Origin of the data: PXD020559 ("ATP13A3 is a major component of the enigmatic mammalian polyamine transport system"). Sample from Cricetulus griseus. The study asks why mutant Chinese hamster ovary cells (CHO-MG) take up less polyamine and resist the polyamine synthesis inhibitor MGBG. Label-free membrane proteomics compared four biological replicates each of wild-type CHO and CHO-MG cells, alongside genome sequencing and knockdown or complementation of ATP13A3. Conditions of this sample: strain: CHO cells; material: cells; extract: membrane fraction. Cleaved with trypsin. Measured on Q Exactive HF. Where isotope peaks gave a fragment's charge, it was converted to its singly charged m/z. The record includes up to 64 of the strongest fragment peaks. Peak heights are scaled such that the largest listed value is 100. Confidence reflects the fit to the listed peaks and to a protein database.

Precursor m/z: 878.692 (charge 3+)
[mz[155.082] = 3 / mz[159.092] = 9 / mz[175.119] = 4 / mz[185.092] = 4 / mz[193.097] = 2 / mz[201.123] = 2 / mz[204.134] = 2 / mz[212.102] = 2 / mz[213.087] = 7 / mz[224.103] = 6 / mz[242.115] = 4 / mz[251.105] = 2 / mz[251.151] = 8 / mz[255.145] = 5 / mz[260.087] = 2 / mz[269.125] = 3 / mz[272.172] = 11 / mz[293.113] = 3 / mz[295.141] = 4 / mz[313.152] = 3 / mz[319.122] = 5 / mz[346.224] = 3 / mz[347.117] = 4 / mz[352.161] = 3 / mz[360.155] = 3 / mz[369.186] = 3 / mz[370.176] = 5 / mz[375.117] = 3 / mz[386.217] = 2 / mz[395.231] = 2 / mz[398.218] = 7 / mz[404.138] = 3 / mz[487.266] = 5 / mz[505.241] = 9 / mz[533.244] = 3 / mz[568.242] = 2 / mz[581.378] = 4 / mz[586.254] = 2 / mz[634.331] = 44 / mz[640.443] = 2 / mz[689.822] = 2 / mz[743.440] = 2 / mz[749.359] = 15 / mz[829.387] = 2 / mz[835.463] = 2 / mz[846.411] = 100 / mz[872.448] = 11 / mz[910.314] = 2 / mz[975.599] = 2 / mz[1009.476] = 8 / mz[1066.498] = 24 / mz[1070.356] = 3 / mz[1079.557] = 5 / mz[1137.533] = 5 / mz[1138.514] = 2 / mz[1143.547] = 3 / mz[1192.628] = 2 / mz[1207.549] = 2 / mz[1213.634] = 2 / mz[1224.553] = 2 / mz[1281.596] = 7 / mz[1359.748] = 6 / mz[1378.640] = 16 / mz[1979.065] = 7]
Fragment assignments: 175.119 [y1]; 272.172 [y2]; 386.217 [y3]; 487.266 [y4]; 634.331 [y5]; 749.359 [y6]; 846.411 [y7]; 1009.476 [y8]; 505.241 [y8++]; 1066.498 [y9]; 1137.533 [y10]; 1281.596 [y12]; 1378.640 [y13]; 689.822 [y13++]; 260.087 [b3]; 375.117 [b4]; 1070.356 [b9]; 255.145 [y2-NH3]; 369.186 [y3-NH3]; 829.387 [y7-NH3]; 1207.549 [y11-NH3]; 155.082 [internal PG]; 185.092 [internal PD-CO]; 212.102 [internal NP]; 213.087 [internal PD]; 224.103 [internal PGS-H2O]; 242.115 [internal PGS]; 293.113 [internal YE]; 295.141 [internal TNP-H2O]; 313.152 [internal TNP]; 319.122 [internal WC[Carbamidomethyl]-CO]; 347.117 [internal WC[Carbamidomethyl]]; 360.155 [internal PDF]; 370.176 [internal PGSAG]; 404.138 [internal GWC[Carbamidomethyl]]; 159.092 [imm W]
Putative peptide: DGSDYEGWC[Carbamidomethyl]WPGSAGYPDFTNPR (prob. 99%)
Molecular formula: C117H152N30O39S; Theoretical neutral mass: 2633.0554 Da; Order not fixed by the main ion series: D1-S3, Y5-C9, G12-S13